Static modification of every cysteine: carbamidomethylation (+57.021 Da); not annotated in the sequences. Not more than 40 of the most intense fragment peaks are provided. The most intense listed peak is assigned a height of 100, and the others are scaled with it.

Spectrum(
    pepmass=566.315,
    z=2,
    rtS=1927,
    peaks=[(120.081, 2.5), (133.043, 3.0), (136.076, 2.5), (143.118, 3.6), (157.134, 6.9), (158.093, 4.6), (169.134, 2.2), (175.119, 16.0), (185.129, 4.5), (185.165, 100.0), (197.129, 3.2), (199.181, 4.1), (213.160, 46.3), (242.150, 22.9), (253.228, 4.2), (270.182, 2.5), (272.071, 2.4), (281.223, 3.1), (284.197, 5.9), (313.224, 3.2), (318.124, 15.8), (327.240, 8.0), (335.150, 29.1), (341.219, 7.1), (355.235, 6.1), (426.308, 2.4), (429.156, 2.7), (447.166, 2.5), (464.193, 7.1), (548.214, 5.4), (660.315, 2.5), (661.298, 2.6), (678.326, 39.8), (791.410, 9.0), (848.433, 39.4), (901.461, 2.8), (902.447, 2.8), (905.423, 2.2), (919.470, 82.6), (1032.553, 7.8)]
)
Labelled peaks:
mz,ion
175.119,y_1 +R
335.150,y_2 +C
464.193,y_3 +E
678.326,y_5 +LT
791.410,y_6 +L
848.433,y_7 +G
919.470,y_8 +A
1032.553,y_9 +L
213.160,b_2 +VL
284.197,b_3 +A
341.219,b_4 +G
158.093,y_1-NH3
318.124,y_2-NH3
447.166,y_3-NH3
548.214,y_4-NH3
660.315,y_5-H2O
661.298,y_5-NH3
901.461,y_8-H2O
902.447,y_8-NH3
185.165,a_2
313.224,a_4
157.134,internal LA-CO
185.129,internal LA
242.150,internal LAG
355.235,internal LAGL
133.043,immonium C(cam)
Candidate sequences:
* VLAGLLTECR (confidence 0.99)
Mods: only the fixed ones
Backbone bonds with an ion: 8 of 9
Protein match: Tumor necrosis factor alpha-induced protein 8-like protein 2 (TNFAIP8L2, Q6P589)
Precursor neutral mass: 1130.615 Da

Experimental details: Sample: Homo sapiens. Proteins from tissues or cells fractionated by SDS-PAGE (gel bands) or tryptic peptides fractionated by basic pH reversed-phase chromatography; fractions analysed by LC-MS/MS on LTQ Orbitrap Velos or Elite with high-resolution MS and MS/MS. Conditions of this sample: clinical group: histologically normal; time: adult; material: monocytes; extract: basic reversed-phase peptide fractionation; method: basic reversed-phase fractionation, LTQ Orbitrap Velos; fraction: 02. The spectra were recorded with HCD fragmentation.